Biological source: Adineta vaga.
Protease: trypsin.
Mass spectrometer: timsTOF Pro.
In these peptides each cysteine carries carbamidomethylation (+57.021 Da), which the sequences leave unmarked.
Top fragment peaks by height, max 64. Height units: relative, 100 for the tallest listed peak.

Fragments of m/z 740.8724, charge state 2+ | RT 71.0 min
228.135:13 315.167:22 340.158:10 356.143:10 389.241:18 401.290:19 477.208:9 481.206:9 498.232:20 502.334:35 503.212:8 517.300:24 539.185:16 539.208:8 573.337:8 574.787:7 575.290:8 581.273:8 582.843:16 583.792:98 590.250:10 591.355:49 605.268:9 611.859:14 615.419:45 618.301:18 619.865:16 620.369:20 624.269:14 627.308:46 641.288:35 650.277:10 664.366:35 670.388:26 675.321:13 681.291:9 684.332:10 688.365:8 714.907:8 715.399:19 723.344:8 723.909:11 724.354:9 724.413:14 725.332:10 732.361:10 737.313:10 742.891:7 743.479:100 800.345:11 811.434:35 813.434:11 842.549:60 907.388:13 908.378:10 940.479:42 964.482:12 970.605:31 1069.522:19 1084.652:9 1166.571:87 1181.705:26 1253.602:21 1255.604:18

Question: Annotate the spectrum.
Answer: 228.135: b2 | 315.167: b3 | 389.241: y3 | 503.212: int(PEEF) | 517.300: y4 | 574.787: y9-H2O^2+ | 575.290: y9-H2O^2+ 13C | 583.792: y9^2+ | 618.301: y10-H2O^2+ | 627.308: y10^2+ | 664.366: y5 | 675.321: y11-H2O^2+ | 684.332: y11^2+ | 732.361: prec-NH3^2+ | 800.345: b7-NH3 | 811.434: y6 | 940.479: y7 | 1069.522: y8 | 1166.571: y9 | 1253.602: y10

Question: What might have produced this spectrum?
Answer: LNSPEEFFQEIK 0.99